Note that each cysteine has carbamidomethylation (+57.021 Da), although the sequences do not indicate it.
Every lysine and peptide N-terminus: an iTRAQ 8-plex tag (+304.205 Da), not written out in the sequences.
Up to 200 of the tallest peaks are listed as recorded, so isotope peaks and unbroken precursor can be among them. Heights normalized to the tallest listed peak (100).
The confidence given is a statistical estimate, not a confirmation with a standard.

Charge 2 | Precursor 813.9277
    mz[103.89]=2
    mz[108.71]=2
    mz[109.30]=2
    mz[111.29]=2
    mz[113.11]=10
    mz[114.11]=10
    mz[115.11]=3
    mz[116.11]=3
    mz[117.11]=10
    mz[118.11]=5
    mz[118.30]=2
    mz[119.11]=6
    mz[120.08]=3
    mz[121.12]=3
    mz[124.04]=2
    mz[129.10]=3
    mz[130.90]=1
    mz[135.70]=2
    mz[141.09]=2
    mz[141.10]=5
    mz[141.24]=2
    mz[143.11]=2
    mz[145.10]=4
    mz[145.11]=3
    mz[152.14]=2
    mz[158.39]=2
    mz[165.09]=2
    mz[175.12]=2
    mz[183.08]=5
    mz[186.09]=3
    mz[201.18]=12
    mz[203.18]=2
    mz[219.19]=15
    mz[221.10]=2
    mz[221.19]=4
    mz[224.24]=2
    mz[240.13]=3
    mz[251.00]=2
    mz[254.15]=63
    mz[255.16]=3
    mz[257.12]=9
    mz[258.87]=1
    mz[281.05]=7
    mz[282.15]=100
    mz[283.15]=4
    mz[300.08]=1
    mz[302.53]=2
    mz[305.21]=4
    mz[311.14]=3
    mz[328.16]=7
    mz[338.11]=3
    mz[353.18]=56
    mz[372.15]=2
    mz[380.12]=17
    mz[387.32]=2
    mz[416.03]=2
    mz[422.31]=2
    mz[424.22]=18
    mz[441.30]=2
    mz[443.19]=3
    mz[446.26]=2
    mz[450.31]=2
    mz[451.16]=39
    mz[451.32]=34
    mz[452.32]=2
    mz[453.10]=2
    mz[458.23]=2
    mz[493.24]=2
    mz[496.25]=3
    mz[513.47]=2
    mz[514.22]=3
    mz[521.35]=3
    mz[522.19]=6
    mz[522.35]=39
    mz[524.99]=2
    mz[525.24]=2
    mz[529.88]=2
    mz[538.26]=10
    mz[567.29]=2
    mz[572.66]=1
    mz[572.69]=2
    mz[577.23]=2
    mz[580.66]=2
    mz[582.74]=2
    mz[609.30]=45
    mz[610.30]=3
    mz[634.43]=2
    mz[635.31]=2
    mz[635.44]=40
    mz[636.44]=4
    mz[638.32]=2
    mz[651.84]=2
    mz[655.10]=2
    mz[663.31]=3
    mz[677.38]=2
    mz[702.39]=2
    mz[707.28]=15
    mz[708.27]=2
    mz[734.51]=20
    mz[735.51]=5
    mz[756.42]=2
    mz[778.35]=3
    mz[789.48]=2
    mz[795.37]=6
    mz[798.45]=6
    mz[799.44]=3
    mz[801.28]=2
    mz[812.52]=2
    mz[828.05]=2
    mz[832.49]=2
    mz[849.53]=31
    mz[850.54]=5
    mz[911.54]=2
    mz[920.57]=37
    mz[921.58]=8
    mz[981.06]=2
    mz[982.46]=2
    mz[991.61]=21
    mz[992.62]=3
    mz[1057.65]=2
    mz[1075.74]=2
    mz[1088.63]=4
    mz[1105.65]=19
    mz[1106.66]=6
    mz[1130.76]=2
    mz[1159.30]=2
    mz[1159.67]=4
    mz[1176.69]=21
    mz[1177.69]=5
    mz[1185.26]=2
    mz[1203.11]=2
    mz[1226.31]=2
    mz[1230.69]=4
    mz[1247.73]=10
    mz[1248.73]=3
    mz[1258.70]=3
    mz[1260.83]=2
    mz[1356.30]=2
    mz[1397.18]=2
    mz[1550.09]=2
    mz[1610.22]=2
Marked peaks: no ion series assigned
Sequences that fit: unassigned

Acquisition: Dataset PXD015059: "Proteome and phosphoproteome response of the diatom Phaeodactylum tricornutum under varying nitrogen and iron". In terms of species, the sample is from Phaeodactylum tricornutum. Experimental condition: material: cells; fraction: fraction 2. Instrument: LTQ Orbitrap Velos. Low-resolution MS/MS; allow 0.5 m/z on fragment masses.